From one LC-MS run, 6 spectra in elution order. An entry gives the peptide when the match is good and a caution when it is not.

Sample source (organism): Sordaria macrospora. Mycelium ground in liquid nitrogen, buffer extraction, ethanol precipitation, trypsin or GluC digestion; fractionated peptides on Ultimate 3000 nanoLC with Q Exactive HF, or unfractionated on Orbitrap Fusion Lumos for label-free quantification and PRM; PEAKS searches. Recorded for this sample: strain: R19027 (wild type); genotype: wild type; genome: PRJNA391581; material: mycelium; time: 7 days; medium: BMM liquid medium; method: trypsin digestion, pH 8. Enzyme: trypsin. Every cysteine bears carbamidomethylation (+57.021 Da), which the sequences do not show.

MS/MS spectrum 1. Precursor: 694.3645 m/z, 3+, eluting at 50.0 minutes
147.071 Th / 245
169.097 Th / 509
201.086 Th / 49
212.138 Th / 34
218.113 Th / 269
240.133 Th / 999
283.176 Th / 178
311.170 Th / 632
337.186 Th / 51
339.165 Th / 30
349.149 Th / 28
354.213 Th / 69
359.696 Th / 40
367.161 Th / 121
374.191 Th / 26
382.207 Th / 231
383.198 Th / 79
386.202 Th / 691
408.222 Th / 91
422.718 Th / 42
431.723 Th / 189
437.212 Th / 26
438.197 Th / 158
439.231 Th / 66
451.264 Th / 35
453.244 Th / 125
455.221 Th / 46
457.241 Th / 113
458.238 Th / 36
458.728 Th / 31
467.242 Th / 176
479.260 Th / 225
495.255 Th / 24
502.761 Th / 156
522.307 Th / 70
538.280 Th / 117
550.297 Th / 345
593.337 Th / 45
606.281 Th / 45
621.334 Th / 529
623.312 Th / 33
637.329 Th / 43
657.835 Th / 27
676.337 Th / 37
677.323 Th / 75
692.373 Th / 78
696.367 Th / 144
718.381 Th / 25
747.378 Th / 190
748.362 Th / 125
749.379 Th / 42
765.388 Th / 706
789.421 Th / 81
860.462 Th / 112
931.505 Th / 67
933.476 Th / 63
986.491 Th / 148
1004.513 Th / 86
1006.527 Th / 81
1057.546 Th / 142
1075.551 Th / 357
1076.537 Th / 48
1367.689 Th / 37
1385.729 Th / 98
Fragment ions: -
Proposed peptide: not identified

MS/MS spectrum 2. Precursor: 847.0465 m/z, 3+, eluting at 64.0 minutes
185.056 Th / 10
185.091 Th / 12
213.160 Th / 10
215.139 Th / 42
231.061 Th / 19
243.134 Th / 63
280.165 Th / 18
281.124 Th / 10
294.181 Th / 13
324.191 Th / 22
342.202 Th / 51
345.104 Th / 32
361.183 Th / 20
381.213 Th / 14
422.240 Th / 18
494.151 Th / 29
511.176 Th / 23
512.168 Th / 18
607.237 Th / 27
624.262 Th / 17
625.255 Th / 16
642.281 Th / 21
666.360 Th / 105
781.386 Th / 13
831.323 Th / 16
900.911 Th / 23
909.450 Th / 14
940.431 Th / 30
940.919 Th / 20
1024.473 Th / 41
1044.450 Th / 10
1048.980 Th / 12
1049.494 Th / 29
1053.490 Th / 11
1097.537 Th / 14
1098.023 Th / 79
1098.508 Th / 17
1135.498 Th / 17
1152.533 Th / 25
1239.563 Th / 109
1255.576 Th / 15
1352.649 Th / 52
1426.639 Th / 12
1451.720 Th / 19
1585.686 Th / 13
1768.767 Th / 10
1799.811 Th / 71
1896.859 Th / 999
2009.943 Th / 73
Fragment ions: -
Proposed peptide: not identified
Some peaks fit a peptide that may have been co-isolated: EIVLSQDQDPFFQK/2 at m/z 847.42, with b2 243.134, b3 342.202, y3 422.240, y5 666.360, y6 781.386, y7 909.450, y8 1024.473, y9 1152.533, y10 1239.563, y11 1352.649, y12 1451.720

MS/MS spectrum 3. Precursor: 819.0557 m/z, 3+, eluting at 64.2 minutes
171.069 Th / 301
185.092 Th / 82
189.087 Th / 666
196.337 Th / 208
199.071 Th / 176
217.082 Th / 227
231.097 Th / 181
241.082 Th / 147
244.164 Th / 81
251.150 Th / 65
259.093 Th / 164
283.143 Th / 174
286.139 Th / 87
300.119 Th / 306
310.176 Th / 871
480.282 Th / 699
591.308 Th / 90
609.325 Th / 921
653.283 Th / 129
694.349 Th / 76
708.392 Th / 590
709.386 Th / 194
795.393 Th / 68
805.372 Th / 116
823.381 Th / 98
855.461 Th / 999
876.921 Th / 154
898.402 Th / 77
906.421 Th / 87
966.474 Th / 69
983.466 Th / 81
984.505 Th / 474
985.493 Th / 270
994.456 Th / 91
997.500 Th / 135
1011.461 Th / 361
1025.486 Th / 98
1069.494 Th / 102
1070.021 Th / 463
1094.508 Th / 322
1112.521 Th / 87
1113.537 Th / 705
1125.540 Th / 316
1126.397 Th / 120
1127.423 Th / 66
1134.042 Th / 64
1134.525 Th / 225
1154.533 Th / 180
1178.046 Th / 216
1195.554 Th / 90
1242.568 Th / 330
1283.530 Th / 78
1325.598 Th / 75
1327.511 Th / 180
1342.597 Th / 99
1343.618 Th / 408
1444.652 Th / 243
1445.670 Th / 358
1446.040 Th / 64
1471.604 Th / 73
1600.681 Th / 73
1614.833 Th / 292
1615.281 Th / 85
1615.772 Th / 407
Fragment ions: -
Proposed peptide: not identified

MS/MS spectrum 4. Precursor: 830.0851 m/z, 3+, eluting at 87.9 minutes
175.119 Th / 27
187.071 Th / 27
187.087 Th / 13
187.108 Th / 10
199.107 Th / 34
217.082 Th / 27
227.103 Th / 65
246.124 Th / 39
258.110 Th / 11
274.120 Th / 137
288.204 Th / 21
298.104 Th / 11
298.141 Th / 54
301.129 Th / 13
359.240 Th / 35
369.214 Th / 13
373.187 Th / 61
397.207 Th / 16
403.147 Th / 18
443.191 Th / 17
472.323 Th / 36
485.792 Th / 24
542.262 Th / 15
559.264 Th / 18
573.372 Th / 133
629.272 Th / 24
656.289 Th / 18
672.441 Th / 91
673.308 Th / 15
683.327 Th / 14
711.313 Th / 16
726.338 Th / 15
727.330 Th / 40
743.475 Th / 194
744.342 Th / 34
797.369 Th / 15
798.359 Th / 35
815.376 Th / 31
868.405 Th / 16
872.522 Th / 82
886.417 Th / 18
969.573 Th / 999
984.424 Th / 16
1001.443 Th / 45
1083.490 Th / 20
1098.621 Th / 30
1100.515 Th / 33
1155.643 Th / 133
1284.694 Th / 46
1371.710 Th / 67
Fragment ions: -
Proposed peptide: none found

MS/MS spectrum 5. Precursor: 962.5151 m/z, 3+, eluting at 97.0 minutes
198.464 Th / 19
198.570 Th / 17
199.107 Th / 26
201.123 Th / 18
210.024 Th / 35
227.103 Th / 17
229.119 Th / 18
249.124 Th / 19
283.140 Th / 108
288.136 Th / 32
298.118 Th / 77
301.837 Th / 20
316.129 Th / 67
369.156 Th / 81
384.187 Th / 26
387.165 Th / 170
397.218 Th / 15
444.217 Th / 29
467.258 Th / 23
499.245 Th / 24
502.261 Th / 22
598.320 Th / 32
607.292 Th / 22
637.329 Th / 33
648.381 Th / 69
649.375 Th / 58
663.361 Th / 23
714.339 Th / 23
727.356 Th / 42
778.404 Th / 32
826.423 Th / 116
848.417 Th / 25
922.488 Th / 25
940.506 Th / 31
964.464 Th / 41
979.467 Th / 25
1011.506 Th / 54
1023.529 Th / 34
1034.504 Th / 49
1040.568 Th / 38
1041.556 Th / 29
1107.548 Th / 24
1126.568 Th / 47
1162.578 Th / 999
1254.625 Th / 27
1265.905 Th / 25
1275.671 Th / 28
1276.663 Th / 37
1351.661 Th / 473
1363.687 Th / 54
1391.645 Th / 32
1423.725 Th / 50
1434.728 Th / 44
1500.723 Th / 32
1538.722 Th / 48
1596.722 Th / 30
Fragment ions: -
Proposed peptide: not identified

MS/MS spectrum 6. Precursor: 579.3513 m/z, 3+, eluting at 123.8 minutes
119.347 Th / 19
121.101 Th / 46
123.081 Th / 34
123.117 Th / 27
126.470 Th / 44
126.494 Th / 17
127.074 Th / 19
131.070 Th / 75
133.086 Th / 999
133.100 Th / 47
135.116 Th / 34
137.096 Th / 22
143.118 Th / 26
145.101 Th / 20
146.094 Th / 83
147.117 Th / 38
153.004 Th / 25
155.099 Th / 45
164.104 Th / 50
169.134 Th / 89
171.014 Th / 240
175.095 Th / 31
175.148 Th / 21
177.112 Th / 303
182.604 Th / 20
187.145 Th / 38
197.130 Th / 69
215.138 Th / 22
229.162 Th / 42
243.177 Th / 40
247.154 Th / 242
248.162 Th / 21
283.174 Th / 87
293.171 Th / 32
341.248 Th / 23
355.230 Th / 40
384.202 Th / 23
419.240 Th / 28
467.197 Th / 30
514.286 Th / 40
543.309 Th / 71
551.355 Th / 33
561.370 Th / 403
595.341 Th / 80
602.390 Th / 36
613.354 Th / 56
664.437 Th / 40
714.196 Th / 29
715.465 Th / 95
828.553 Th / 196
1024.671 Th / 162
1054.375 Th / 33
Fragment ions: -
Proposed peptide: no peptide assigned
Some peaks fit a peptide that may have been co-isolated: VATLEVVPVLLQLLTK/3 at m/z 579.37, with y2 248.162, b5 514.286, y5 602.390, b6 613.354, y7 828.553, y9 1024.671